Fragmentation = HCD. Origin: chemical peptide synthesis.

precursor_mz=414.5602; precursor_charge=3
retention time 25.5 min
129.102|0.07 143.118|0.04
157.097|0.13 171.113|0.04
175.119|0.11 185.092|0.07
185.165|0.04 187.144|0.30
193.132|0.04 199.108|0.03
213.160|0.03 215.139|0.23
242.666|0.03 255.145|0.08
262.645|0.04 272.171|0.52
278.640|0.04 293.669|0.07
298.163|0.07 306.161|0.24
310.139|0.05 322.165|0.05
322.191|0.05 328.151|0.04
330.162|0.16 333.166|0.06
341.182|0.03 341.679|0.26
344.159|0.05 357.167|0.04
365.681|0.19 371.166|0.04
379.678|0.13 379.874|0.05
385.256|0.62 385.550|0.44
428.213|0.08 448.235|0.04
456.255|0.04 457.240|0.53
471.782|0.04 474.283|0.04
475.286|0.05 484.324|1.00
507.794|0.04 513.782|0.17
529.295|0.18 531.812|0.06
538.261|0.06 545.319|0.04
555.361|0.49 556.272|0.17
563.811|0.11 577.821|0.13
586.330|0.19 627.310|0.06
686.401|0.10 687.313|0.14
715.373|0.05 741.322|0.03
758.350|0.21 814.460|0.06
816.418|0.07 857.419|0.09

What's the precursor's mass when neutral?
1240.659 Da, obtained as 3 × (m/z − 1.00728).

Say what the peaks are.
175.119 y1 +R, 272.171 y2 +P, 385.256 y3 +L, 193.132 y3^2, 484.324 y4 +V, 242.666 y4^2, 555.361 y5 +A, 686.401 y6 +M, 814.460 y7 +Q, 471.782 y8^2 +K, 529.295 y9^2 +D, 577.821 y10^2 +P, 385.550 y10^3, 185.092 b2 +SP, 428.213 b4 +DK, 556.272 b5 +Q, 278.640 b5^2, 687.313 b6 +M, 344.159 b6^2, 758.350 b7 +A, 379.678 b7^2, 857.419 b8 +V, 255.145 y2-17, 538.261 b5-18, 741.322 b7-17, 371.166 b7-17^2, 157.097 a2, 143.118 AV-28 internal, 171.113 AV internal, 185.165 VL-28 internal, 213.160 VL internal, 341.182 PDK internal

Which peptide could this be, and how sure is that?
1. SPDKQMAVLPR 99%